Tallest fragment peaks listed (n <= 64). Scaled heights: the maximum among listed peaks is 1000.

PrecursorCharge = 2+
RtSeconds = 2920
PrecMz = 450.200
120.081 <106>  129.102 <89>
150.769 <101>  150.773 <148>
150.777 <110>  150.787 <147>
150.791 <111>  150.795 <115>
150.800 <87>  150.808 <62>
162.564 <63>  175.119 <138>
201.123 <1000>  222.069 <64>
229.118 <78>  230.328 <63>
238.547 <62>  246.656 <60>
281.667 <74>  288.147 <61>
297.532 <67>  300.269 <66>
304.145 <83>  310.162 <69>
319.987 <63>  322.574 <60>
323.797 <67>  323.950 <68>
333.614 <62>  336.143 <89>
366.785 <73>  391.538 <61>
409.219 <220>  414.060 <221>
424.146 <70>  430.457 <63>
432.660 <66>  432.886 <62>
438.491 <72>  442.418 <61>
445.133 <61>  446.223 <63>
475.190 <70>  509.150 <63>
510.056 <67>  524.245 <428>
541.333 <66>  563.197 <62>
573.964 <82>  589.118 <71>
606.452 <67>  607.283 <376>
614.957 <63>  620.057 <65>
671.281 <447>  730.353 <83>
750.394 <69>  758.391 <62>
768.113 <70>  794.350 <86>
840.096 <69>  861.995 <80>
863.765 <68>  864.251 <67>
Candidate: DIM(ox)DSFR (99%)
PTMs: oxidation on M3; Monoisotopic mass: 898.3855 Da; Matched intensity: 42%; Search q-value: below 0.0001; From protein: PsbP C-terminal domain-containing protein (CHLRE_08g362900v5, A0A2K3DGM6); Residues: 253-259; Organism: Chlamydomonas reinhardtii; Precursor neutral mass: 898.385 Da; Residues whose order the peaks leave open: D1-I2, S5-F6
Marked peaks: 175.119 = y1+; 409.219 = y3+; 524.245 = y4+; 671.281 = y5+; 336.143 = y5++; 229.118 = b2+; 607.283 = y5-CH4SO+; 304.145 = y5-CH4SO++; 201.123 = a2+; 120.081 = F immonium

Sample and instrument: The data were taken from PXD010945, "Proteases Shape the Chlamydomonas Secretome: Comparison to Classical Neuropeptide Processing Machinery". Sampled organism(s): Chlamydomonas reinhardtii. Recorded for this sample: material: soluble secretome of mating gametes; extract: SDS-PAGE gel slice, tryptic digest. The sample was digested using trypsin. The instrument used was Orbitrap Fusion.